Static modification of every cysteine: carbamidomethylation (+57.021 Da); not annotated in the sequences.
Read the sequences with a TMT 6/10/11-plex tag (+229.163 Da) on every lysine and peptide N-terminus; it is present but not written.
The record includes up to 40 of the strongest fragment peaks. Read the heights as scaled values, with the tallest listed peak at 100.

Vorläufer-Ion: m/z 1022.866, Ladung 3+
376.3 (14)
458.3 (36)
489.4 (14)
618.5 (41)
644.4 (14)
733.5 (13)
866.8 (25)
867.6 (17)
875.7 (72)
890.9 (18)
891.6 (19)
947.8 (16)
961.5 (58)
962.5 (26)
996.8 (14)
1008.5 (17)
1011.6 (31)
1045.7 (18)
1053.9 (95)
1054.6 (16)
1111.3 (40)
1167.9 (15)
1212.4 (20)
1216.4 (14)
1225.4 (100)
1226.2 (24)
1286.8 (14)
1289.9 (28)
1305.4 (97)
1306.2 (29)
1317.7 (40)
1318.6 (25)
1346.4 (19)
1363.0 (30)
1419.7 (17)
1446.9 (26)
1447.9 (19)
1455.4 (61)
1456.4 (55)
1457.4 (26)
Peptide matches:
* LDGETTDLQDQIAELQAQIDELK with a sodium ion in place of a proton (+21.982 Da) (unlocalised) (confidence 0.90)
Taxon: Homo sapiens
Observed mass: 3065.576 Da
Marked peaks:
376.3 (14) "y1"
458.3 (36) "b2"
489.4 (14) "y2"
618.5 (41) "y3"
644.4 (14) "b4"
733.5 (13) "y4"
866.8 (25) "?"
867.6 (17) "?"
875.7 (72) "y13++"
890.9 (18) "b14++"
891.6 (19) "?"
947.8 (16) "b15++"
961.5 (58) "b7"
962.5 (26) "b7 13C"
996.8 (14) "?"
1008.5 (17) "?"
1011.6 (31) "b16++"
1045.7 (18) "y7"
1053.9 (95) "y16++"
1054.6 (16) "?"
1111.3 (40) "y17++ or b18++"
1167.9 (15) "b19++"
1212.4 (20) "y19++"
1216.4 (14) "b20-H2O++"
1225.4 (100) "b20++"
1226.2 (24) "?"
1286.8 (14) "y9"
1289.9 (28) "b21++"
1305.4 (97) "y21++"
1306.2 (29) "?"
1317.7 (40) "b10"
1318.6 (25) "b10 13C"
1346.4 (19) "b22++"
1363.0 (30) "y22++"
1419.7 (17) "y10-H2O"
1446.9 (26) "?"
1447.9 (19) "?"
1455.4 (61) "?"
1456.4 (55) "?"
1457.4 (26) "?"

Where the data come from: Sample: Homo sapiens. The peptides come from proteins digested with trypsin. Data were collected with CID fragmentation on Orbitrap Fusion Lumos. Fragment masses are of low resolution, good to about 0.5 m/z.